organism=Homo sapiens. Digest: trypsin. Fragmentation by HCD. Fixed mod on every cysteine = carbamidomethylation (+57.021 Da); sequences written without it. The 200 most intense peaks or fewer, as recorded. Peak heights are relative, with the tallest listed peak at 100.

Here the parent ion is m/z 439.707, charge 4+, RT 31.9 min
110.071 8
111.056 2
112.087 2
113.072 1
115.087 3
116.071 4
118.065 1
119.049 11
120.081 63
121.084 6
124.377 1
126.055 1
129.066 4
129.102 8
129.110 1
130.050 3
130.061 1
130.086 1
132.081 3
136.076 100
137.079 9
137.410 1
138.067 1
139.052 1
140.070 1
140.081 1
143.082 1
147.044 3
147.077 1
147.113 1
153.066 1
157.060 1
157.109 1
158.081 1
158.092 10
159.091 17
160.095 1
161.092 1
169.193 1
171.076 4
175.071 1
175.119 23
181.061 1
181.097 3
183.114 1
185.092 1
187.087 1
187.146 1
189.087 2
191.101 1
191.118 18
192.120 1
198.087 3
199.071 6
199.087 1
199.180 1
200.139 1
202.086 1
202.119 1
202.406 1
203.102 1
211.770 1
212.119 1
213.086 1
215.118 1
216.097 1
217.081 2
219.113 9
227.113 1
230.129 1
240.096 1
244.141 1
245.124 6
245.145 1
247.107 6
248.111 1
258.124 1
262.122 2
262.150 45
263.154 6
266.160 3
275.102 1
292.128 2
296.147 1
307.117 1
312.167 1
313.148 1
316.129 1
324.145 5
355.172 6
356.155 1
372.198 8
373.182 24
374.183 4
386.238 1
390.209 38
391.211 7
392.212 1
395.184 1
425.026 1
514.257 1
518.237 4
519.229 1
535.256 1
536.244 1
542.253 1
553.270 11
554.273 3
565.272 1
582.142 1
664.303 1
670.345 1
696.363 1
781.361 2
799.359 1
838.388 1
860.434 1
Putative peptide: FAWHKETSSEYQSR [0.90]
Mods: none
Chemical formula: C78H110N22O25
Monoisotopic mass: 1754.8012 Da
Intensity explained: 81%
Backbone bonds with an ion: 7 of 13
Source protein: Histamine N-methyltransferase (HNMT, P50135)
Taxon: Homo sapiens
Precursor neutral mass: 1754.799 Da
Stretches of unproven order: F1-A2, W3-H4, E6-E10
Peak assignments: 175.119 is y1 | 262.150 is y2 | 390.209 is y3 | 553.270 is y4 | 219.113 is b2 | 542.253 is b4 | 670.345 is b5 | 157.109 is y1-18 | 158.092 is y1-17 | 244.141 is y2-18 | 245.124 is y2-17 | 372.198 is y3-18 | 373.182 is y3-17 | 535.256 is y4-18 | 536.244 is y4-17 | 664.303 is y5-18 | 191.118 is a2 | 514.257 is a4 | 147.077 is int. SS-28 | 157.060 is int. SS-18 | 161.092 is int. TS-28 | 171.076 is int. TS-18 | 175.071 is int. SS | 189.087 is int. TS | 198.087 is int. QS-18 | 199.071 is int. SE-18 | 216.097 is int. QS | 217.081 is int. SE | 230.129 is int. AW-28 | 258.124 is int. AW | 266.160 is int. HK | 292.128 is int. YQ | 296.147 is int. WH-28 | 324.145 is int. WH | 395.184 is int. AWH | 110.071 is imm. H | 112.087 is imm. R-17 | 120.081 is imm. F | 136.076 is imm. Y | 159.091 is imm. W | 121.084 is imm. F isotope | 137.079 is imm. Y isotope | 160.095 is imm. W isotope | 192.120 is a2 isotope | 263.154 is y2 isotope | 374.183 is y3-17 isotope | 391.211 is y3 isotope | 392.212 is y3 2nd isotope | 554.273 is y4 isotope